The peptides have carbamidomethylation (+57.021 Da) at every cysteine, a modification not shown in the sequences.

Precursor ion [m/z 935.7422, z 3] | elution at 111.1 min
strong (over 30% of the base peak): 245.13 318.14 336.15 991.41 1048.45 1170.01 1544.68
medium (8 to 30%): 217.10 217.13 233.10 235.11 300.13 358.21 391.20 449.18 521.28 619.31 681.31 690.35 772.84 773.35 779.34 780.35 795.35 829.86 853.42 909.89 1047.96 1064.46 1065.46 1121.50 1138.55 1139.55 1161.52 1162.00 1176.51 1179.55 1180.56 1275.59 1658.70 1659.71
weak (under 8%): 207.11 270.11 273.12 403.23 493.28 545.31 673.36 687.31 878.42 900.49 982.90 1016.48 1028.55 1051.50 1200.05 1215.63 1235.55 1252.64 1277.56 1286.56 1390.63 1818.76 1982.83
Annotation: 619.31 (y5); 690.35 (y6); 853.42 (y7); 1016.48 (y8); 1176.51 (y9); 1275.59 (y10); 1544.68 (y13); 772.84 (y13^2+); 1658.70 (y14); 829.86 (y14^2+); 1818.76 (y15); 909.89 (y15^2+); 991.41 (y16^2+); 1047.96 (y17^2+); 1121.50 (y18^2+); 1170.01 (y19^2+); 1235.55 (y20^2+); 235.11 (b2); 336.15 (b3); 982.90 (y16-NH3^2+); 1161.52 (y19-NH3^2+); 1277.56 (y21-NH3^2+); 217.10 (b2-H2O); 318.14 (b3-H2O); 449.18 (b4-H2O); 207.11 (a2); 217.13 (int. PF-CO); 233.10 (int. TM); 245.13 (int. PF); 270.11 (int. PGD); 358.21 (int. PFL); 521.28 (int. PFLY); 681.31 (int. PFLYC); 795.35 (int. PFLYCN); 773.35 (y13^2+ isotope); 1048.45 (y17^2+ isotope); 1659.71 (y14 isotope)
Match: FSTMPFLYCNPGDVCYYASRNDK, probability 0.99
Formula: C124H177N31O38S3 | Monoisotopic mass: 2804.2033 Da | Bond coverage: 15 of 22 | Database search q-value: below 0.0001 | From protein: Collagen alpha-2(IV) chain (Col4a2, P08122) | Neutral mass: 2804.205 Da | Order not fixed by the main ion series: F1-S2, P11-D13, S19-K23

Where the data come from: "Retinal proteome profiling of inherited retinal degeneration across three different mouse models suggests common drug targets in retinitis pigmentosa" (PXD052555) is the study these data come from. The sample material stems from Mus musculus. Experimental condition: material: retina; genotype: Pde6b rd10 homozygous; health: retinitis pigmentosa model; time: postnatal day 38; setting: dark rearing to postnatal day 28, then cyclic light rearing for 9 days; sex: female. Proteins were cut into peptides with trypsin. The instrument was Q Exactive, and the fragmentation method was HCD.